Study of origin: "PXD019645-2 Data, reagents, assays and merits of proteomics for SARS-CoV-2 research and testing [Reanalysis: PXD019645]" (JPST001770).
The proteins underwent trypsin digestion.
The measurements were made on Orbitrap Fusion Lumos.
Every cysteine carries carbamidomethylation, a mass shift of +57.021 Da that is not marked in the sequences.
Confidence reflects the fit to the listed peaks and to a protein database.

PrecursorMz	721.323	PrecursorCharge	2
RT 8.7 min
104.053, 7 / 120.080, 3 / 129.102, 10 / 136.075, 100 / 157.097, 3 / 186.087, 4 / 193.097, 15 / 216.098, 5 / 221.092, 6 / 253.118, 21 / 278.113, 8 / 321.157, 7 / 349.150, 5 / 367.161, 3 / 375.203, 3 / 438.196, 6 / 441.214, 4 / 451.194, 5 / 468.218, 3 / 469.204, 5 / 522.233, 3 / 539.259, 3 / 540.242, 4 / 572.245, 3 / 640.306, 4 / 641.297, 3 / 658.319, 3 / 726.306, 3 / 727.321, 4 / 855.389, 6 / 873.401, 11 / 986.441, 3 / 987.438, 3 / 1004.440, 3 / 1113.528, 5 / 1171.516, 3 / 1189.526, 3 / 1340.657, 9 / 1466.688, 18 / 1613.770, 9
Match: GVGSNAATSQMAGGYA
Confidence in the match: fairly confident, 90%
Monoisotopic mass: 1440.6303 Da
Cleavages seen: 6 of 15
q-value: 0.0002
Neutral mass: 1440.631 Da
Fragment annotation:
imm(Y): 136.075
y2: 253.118
int(GY-CO): 193.097
b10: 873.401
a2: 129.102
int(GGY): 278.113
imm(M): 104.053
b10-H2O: 855.389
int(GY): 221.092
y5: 438.196
y4-H2O: 349.150
int(SQ): 216.098
b6-NH3: 469.204
b7-NH3: 540.242
b8-H2O: 640.306
int(NA): 186.087
b14: 1189.526
b7-H2O: 539.259
b2: 157.097
b11-NH3: 987.438
b8: 658.319
b6-H2O: 468.218
b11-H2O: 986.441
y4: 367.161
b14-H2O: 1171.516
b11: 1004.440
b8-NH3: 641.297